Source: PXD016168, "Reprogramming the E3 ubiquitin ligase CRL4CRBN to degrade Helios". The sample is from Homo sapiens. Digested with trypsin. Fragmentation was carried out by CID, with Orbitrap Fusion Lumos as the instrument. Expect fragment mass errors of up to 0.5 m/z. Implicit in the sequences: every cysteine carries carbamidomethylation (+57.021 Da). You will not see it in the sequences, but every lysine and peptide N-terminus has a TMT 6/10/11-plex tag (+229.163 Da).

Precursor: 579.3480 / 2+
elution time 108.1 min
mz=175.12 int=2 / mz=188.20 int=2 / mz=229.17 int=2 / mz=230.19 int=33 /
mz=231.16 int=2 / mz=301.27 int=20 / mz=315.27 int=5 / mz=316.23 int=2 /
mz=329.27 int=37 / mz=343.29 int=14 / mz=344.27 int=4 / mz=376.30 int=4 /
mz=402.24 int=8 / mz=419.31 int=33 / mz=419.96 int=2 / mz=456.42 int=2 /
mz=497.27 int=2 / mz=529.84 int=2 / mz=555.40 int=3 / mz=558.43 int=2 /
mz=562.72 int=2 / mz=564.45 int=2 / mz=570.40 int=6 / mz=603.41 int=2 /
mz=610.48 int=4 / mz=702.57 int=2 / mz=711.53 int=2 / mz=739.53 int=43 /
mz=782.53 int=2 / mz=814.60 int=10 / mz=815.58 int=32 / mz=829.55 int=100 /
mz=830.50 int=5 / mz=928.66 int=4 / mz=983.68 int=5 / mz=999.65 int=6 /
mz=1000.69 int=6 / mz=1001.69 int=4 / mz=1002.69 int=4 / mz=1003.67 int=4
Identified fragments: 175.12 y1 +R; 419.31 y3 +PF; 829.55 y7; 329.27 b1 +V; 610.48 b4 +PAL; 739.53 b5 +E; 983.68 b7 +PF; 402.24 y3-NH3; 301.27 a1; 711.53 a5; 570.40 precursor-H2O^2; 830.50 y7 iso1
Sequences that fit:
#1 VPALEPFR (prob. 0.98)
Modified residues: only the fixed ones
Precursor mass error: +0.6 ppm
Explained intensity: 63%
Backbone bonds with an ion: 4 of 7
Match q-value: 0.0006
Protein: Probable RNA/DNA demethylase ALKBH6 (ALKBH6, Q3KRA9)
Residues the ladder does not order: P2-L4, P6-F7